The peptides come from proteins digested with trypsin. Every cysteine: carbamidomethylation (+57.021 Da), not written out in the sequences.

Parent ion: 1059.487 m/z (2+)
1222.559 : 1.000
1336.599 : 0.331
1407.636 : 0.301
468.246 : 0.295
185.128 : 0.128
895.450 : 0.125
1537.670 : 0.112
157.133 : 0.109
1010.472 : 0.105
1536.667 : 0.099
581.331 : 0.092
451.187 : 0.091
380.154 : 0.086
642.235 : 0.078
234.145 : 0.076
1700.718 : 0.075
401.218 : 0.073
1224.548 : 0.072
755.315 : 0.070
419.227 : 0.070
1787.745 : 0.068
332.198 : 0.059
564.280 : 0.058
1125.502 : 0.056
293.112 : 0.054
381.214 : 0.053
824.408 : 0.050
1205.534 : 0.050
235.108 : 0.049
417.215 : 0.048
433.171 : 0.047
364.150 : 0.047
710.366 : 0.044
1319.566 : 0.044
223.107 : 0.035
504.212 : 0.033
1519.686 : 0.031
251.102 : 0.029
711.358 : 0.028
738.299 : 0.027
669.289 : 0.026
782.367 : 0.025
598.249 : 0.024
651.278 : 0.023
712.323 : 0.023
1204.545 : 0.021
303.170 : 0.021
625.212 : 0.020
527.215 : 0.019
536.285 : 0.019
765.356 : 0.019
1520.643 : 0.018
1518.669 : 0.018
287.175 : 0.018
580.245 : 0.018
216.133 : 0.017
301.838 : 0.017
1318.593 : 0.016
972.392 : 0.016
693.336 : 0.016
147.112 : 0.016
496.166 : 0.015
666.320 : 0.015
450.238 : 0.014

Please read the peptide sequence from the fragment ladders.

The precursor m/z of 1059.487 at charge 2+ translates to a neutral mass of 2116.959 Da.

In the y series, reading runs from the C-terminus and begins at water plus a proton (19.018):
y1 147.112: +128.094 = K
y2 234.145: +87.033 = S
y3 381.214: +147.069 = F
y4 468.246: +87.032 = S
y5 581.331: +113.085 = L/I
y6 710.366: +129.035 = E
y7 824.408: +114.042 = N
y8 895.450: +71.042 = A
y9 1010.472: +115.022 = D
y10 1125.502: +115.030 = D
y11 1222.559: +97.057 = P
y12 1336.599: +114.040 = N
y13 1407.636: +71.037 = A
y14 1536.667: +129.031 = E
Delta (MH+ - last y): 581.30 = an open gap

With a proton (1.007) as the starting point, the b ladder from the N-terminus reads:
b2 185.128: +184.121 = a gap that may be A + L/I (this step gives no order)
b3 332.198: +147.070 = F
b4 419.227: +87.029 = S
b ion 782.367: +363.140 = an open gap

Given the precursor mass, the b ion at 419.227 and the y ion at 1536.667 break bonds that are 163.08 apart: Y

So far the sequence reads <184.121>FSYEANPDDANELSFSK, with masses in place of the unread parts. L = Leu or Ile.

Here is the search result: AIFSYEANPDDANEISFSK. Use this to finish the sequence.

The gap of 184.121 is AI, calculated 184.121.
Its calculated mass is 2116.959 Da, and the precursor gives 2116.959.

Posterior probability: 0.99
What each peak is:
  147.112 y1+
  234.145 y2+
  381.214 y3+
  468.246 y4+
  581.331 y5+
  710.366 y6+
  824.408 y7+
  895.450 y8+
  1010.472 y9+
  1125.502 y10+
  1222.559 y11+
  1336.599 y12+
  1407.636 y13+
  1536.667 y14+
  185.128 b2+
  332.198 b3+
  419.227 b4+
  782.367 b7+
  1537.670 b14+
  216.133 y2-H2O+
  450.238 y4-H2O+
  1204.545 y11-H2O+
  1318.593 y12-H2O+
  1319.566 y12-NH3+
  1518.669 y14-H2O+
  401.218 b4-H2O+
  564.280 b5-H2O+
  693.336 b6-H2O+
  1205.534 b11-H2O+
  1520.643 b14-NH3+
  157.133 a2+
  223.107 internal SY-CO
  235.108 internal FS
  251.102 internal SY
  293.112 internal YE
  364.150 internal YEA
  527.215 internal FSYE
  642.235 internal PDDANE